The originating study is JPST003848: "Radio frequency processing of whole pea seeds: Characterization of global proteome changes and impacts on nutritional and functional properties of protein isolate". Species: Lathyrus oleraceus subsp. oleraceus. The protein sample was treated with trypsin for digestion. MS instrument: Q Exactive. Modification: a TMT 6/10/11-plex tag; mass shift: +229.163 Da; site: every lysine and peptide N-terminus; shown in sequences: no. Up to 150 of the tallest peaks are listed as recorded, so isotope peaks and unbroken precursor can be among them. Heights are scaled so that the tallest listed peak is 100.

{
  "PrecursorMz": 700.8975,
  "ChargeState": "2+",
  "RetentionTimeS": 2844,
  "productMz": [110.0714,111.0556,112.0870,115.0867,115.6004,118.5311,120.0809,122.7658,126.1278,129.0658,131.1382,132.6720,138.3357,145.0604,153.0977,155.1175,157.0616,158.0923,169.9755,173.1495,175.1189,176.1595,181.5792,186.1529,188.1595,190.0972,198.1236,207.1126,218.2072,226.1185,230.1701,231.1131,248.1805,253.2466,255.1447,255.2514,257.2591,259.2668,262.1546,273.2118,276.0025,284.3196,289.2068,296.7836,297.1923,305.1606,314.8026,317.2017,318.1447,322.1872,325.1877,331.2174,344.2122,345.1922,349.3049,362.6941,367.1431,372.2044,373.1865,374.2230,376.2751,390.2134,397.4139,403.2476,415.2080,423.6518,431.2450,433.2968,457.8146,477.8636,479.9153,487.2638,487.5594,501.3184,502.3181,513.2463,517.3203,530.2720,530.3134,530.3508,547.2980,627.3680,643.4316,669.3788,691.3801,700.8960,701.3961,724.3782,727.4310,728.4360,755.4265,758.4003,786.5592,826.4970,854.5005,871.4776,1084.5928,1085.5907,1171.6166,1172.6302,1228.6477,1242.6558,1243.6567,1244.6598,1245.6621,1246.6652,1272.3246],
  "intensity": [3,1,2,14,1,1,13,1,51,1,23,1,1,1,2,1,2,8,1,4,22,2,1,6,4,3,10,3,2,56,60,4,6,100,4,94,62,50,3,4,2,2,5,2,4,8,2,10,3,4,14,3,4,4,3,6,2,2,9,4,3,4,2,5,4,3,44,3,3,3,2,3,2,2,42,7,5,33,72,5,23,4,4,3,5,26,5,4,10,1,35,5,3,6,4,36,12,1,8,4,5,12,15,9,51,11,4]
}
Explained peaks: b4+ at 530.3134 | tag ion at 230.1701 | reporter at 126.1278 | b3+ at 431.2450 | a4+ at 502.3181 | y7+ at 871.4776 | b6+ at 755.4265 | y4-NH3+ at 530.2720 | prec++ at 700.8960 | y4+ at 547.2980 | reporter at 131.1382 | y1+ at 175.1189 | internal VPQ at 325.1877 | imm(F) at 120.0809 | y10+ at 1084.5928 | b1+ at 317.2017 | a6+ at 727.4310 | internal PQF at 373.1865 | y2-NH3+ at 305.1606 | y1-NH3+ at 158.0923 | a7+ at 826.4970 | a3+ at 403.2476 | a1+ at 289.2068 | prec++ M+1 at 701.3961 | b2+ at 374.2230 | y2+ at 322.1872 | b7+ at 854.5005 | b5+ at 627.3680 | imm(R-NH3) at 112.0870 | a6+ M+1 at 728.4360 | y10+ M+1 at 1085.5907
Sequence: SGGVPQVPQFR (99%)
Modifications: only the fixed ones; Formula: C60[13C]4H102N17[15N]O17; Calculated mass: 1399.7775 Da; Mass error: +2.1 ppm; Matched intensity: 46%